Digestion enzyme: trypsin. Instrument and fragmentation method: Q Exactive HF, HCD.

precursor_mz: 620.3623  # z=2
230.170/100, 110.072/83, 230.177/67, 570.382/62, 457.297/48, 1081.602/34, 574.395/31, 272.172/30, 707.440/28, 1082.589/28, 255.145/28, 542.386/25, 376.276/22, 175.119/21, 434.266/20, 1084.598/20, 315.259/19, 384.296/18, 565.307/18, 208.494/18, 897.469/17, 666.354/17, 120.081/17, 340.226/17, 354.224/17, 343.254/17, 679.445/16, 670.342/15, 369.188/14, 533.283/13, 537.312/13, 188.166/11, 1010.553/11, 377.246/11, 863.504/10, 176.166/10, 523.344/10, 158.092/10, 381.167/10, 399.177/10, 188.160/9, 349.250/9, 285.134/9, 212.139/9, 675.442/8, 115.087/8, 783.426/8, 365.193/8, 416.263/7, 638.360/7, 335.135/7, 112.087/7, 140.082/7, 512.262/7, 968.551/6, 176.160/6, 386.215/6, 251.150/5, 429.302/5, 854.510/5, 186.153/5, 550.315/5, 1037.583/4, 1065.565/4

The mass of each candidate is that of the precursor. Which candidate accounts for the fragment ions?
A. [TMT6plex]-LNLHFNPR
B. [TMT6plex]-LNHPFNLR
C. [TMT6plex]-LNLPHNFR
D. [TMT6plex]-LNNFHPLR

A

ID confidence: confident
Annotated peaks: [(110.072, "immonium H"), (112.087, "immonium R-NH3"), (120.081, "immonium F"), (158.092, "y1-NH3"), (175.119, "y1"), (230.170, "tag ion"), (251.150, "internal LH"), (255.145, "y2-NH3"), (272.172, "y2"), (285.134, "internal HF"), (315.259, "a1"), (343.254, "b1"), (354.224, "b4++"), (365.193, "internal NLH"), (369.188, "y3-NH3"), (386.215, "y3"), (399.177, "internal HFN"), (429.302, "a2"), (457.297, "b2"), (512.262, "internal NLHF"), (533.283, "y4"), (542.386, "a3"), (570.382, "b3"), (670.342, "y5"), (679.445, "a4"), (707.440, "b4"), (783.426, "y6"), (854.510, "b5"), (897.469, "y7"), (968.551, "b6")]